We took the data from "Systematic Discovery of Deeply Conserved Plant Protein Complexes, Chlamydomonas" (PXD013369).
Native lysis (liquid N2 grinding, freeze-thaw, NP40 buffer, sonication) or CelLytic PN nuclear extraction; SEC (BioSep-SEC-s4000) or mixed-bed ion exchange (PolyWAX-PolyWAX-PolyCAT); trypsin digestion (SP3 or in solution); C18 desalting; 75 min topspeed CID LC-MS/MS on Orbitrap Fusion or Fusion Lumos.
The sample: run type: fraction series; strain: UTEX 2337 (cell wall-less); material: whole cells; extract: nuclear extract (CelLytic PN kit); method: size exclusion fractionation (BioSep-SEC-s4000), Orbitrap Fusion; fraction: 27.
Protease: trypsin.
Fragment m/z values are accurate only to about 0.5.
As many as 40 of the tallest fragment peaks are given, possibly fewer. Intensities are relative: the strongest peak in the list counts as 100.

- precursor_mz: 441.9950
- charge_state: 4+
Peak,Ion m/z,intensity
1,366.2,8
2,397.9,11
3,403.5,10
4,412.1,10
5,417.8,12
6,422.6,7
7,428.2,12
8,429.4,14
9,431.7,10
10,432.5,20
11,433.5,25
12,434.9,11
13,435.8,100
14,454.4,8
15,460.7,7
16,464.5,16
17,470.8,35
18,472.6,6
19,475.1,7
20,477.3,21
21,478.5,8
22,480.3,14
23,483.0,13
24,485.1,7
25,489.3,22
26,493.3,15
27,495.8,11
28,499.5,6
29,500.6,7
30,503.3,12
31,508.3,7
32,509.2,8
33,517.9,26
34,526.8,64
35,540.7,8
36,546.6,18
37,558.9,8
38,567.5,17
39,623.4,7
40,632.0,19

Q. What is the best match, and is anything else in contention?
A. KLNAQVHQDVEVEKK
Estimated probability: 99%

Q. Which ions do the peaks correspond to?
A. 470.8 [y12+++]; 517.9 [b9++]; 632.0 [b11++]; 567.5 [b10++]; 503.3 [y4+]

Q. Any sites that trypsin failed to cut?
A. Missed sites: 2, after K1 and K14.

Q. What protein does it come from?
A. Phosphodiesterase (CHLRE_07g342350v5, A0A2K3DKM3), residues 71 to 85.

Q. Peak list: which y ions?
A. y4 and y12.